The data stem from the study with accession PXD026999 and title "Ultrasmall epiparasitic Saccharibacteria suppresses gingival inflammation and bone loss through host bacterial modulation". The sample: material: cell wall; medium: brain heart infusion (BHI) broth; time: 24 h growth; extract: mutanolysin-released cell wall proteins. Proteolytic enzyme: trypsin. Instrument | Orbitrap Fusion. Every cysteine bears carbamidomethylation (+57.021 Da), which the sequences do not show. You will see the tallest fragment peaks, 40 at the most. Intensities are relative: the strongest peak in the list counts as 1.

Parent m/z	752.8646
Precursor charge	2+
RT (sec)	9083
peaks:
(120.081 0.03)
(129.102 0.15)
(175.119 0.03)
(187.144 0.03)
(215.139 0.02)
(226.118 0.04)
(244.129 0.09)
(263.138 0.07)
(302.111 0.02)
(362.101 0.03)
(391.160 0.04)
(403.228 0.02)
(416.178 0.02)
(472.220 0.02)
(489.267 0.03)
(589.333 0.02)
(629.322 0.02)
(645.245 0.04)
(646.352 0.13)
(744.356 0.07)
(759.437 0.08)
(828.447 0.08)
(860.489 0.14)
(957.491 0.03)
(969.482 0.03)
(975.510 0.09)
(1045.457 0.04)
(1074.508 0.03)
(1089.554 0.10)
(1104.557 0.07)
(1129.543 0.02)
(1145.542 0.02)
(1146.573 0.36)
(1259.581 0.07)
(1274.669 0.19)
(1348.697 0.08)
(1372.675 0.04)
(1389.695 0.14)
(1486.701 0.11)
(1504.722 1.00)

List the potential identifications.
DDKGNDTLGSVVER [0.99]

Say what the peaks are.
y1: 175.119
internal TL-CO: 187.144
internal TL: 215.139
internal DK: 244.129
y3: 403.228
b4: 416.178
y5: 589.333
y6-NH3: 629.322
b6: 645.245
y6: 646.352
p-NH3++: 744.356
y7: 759.437
y8: 860.489
y9-H2O: 957.491
y9: 975.510
y10: 1089.554
y11-NH3: 1129.543
y11: 1146.573
y12: 1274.669
y13-NH3: 1372.675
y13: 1389.695
p: 1504.722

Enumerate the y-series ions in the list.
y1, y3, y5, y6, y7, y8, y9, y10, y11, y12 and y13.

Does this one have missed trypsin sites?
1 missed: after K3.

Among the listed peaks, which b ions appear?
b4 and b6.

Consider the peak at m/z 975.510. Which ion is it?
m/z 975.510 is y9: the last 9 residues (DTLGSVVER), charge 1+.